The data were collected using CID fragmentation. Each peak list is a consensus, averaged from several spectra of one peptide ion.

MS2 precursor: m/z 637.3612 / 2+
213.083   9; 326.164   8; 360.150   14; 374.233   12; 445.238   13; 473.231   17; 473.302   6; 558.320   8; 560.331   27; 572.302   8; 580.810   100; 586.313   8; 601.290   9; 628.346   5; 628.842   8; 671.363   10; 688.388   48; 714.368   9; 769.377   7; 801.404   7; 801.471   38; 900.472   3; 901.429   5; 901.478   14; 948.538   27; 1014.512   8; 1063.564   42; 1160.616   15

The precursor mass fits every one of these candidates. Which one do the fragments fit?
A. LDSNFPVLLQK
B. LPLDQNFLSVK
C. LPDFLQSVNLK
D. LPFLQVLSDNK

C

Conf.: 0.99
Peak assignments: y3 374.233, y4 473.302, y5 560.331, y6 688.388, y7 801.471, y8 948.538, y9 1063.564, y10 1160.616, y10^2 580.810, b3 326.164, b4 473.231, b5 586.313, b6 714.368, b7 801.404, b8 900.472, b9 1014.512, y6-NH3 671.363, y10-NH3^2 572.302, a4 445.238, a5 558.320, parent-H2O^2 628.346, parent-NH3^2 628.842, int. PD 213.083, int. PDF 360.150, int. PDFLQ 601.290